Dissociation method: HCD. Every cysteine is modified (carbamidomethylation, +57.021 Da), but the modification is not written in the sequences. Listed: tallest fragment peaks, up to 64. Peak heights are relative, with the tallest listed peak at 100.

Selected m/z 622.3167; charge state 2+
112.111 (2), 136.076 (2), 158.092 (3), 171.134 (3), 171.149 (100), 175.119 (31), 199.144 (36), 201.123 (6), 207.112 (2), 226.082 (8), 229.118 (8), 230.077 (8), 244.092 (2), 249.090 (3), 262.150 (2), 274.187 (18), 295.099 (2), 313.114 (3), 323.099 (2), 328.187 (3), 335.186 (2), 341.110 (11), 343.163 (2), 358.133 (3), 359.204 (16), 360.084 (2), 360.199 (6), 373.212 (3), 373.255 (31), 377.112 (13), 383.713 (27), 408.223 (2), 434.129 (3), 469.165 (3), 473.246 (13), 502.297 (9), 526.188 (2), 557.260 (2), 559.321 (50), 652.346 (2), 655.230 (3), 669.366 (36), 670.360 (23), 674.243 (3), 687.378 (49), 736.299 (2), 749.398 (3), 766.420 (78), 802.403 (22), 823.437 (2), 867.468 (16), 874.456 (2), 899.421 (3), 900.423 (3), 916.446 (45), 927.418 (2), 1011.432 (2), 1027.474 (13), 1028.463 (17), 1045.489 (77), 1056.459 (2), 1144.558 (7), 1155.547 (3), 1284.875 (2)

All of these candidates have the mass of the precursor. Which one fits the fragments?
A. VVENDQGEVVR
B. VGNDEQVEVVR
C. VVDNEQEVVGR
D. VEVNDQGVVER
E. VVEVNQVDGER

Answer: A

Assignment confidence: 0.99
Explained peaks:
y1-17: 158.092
a2: 171.149
y1: 175.119
b2: 199.144
int. VE-28: 201.123
int. EN-18: 226.082
int. VE: 229.118
int. EN: 244.092
y2: 274.187
b3: 328.187
y6-18^2: 335.186
int. VEN: 343.163
int. NDQ: 358.133
y3: 373.255
y4: 502.297
b5: 557.260
y5: 559.321
y6-18: 669.366
y6: 687.378
y7: 802.403
y8-17: 899.421
y8-17+i: 900.423
y8: 916.446
y9-18: 1027.474
y9-17: 1028.463
y9: 1045.489
y10: 1144.558
Probably mixed in: NDM(ox)TPPVNPSR (2+), giving b2 230.077, y2 262.150, y3 359.204, b3 377.112, y4 473.246, y7 766.420, y8 867.468